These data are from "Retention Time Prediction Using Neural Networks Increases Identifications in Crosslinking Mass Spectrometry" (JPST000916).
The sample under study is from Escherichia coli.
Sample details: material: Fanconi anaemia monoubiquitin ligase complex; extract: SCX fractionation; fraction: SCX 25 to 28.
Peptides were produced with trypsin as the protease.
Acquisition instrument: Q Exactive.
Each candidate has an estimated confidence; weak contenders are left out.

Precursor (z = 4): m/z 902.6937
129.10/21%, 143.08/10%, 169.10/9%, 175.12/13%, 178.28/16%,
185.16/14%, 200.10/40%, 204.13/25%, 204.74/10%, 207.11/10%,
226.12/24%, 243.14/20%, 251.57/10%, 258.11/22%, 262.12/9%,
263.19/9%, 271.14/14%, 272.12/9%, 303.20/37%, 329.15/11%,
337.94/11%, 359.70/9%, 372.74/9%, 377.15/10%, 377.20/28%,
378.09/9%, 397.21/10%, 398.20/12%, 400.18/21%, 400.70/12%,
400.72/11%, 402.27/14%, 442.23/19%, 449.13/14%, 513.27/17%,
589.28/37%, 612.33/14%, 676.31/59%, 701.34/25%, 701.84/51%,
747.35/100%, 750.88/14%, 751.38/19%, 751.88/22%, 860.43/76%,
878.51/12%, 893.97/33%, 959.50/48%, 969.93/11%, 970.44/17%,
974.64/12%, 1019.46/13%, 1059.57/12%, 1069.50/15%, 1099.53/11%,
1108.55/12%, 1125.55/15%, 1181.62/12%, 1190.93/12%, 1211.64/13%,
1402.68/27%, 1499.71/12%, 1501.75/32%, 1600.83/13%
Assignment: AAGAELVGMEDLADQIKKGEM[Oxidation]NFDVVIASPDAMR, probability 0.50 or AAGAELVGM[Oxidation]EDLADQIKKGEMNFDVVIASPDAMR, probability 0.40
Too few site-determining ions to place the modification firmly.
Species: Escherichia coli
Fragment matches, assuming the first: 143.08 b2, 175.12 y1, 200.10 b3, 243.14 a4, 258.11 internal GAE, 271.14 b4, 329.15 internal AGAE, 377.15 internal NFD, 377.20 y3, 400.18 b5, 513.27 b6, 589.28 y5, 612.33 b7, 676.31 y6, 747.35 y7, 860.43 y8, 959.50 y9